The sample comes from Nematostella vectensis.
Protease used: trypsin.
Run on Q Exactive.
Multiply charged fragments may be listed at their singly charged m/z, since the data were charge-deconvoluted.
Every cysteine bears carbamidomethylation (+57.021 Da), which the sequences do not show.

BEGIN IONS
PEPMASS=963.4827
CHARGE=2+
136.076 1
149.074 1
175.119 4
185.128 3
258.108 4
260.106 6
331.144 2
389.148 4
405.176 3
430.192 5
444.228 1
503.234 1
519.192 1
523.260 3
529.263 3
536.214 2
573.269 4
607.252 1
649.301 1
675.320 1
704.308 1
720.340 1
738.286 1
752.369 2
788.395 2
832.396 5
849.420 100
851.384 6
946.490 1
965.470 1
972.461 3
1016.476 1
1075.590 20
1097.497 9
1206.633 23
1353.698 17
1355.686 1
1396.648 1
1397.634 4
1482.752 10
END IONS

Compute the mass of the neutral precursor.
1924.951 Da. Working: subtract the proton mass 1.00728 from the m/z, then multiply by 2.

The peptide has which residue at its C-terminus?
The residue is arginine (R).

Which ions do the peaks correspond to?
175.119: y1
185.128: b2
258.108: internal QE
260.106: internal MQ
331.144: internal AMQ
389.148: internal MQE
405.176: internal QEF
444.228: b4
523.260: y4
536.214: internal MQEF
573.269: b5
720.340: b6
752.369: y7
832.396: y8-NH3
849.420: y8
851.384: b7
1075.590: y10
1206.633: y11
1353.698: y12
1482.752: y13

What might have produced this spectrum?
LAMQEFMLLPTGASNFR
Confidence: 0.99